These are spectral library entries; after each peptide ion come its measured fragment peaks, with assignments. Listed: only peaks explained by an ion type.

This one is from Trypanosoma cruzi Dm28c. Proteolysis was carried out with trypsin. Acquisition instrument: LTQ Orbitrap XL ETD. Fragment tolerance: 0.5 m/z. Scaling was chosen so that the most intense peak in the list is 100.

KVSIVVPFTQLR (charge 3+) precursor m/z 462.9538
- 381.3 (100) = y6(2+)
- 626.4 (53) = b6
- 527.3 (28) = b5
- 761.4 (18) = y6
- 372.3 (18) = y6-H2O(2+)
- 627.4 (12) = b6 iso1
- 416.3 (9) = y3
- 762.4 (8) = y6 iso1
- 517.2 (7) = y4
- 313.8 (7) = b6(2+)
- 428.3 (7) = b4
- 528.3 (7) = b5 iso1
- 664.3 (5) = y5
- 362.4 (4) = b7(2+)
- 399.2 (4) = y3-NH3
How sure: high

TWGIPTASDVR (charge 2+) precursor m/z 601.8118
- 745.4 (100) = y7
- 746.4 (29) = y7 iso1
- 430.3 (24) = a4
- 458.2 (21) = b4
- 345.1 (20) = b3
- 915.5 (14) = y9
- 288.1 (13) = b2
- 916.4 (5) = y9 iso1
- 440.3 (4) = b4-H2O
- 260.1 (4) = a2
- 929.5 (3) = b9
- 274.3 (3) = y2
- 555.4 (2) = b5
- 441.2 (1) = b4-H2O iso1
How sure: high